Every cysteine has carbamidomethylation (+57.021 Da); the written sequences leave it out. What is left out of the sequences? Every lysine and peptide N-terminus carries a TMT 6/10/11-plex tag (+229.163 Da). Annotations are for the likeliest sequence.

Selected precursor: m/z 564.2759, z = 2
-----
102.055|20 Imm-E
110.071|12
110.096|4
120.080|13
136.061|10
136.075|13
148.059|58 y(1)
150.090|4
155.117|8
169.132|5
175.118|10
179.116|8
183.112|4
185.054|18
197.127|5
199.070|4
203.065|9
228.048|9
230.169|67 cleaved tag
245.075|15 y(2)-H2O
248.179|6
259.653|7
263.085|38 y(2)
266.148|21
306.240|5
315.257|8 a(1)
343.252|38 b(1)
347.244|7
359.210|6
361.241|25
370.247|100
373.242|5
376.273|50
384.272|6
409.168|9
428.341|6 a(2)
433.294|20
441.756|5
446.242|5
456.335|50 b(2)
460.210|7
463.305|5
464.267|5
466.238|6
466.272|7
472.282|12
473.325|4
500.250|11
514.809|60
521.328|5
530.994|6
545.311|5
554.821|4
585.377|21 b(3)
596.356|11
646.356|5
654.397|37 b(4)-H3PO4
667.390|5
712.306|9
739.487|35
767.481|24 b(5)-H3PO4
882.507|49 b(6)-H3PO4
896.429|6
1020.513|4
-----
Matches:
1. LIES[Phospho]LDE	0.99
Molecular formula: C43[13C]4H80N8[15N]O20P; Calculated monoisotopic mass: 1126.5362 Da; Mass error: +0.9 ppm; Share of listed intensity explained: 41%; Source protein: Phosphocarrier protein HPr (CA_C1820, Q97I34); Taxon: Clostridium acetobutylicum; Precursor neutral mass: 1126.537 Da; Order taken from the database: S4-L5

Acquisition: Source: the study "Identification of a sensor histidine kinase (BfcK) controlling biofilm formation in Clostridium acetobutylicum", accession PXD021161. Organism: Clostridium acetobutylicum. Sample details: medium: P2 fermentation medium. The proteins were cleaved with trypsin. Instrument used: Q Exactive. Fragmentation used: HCD.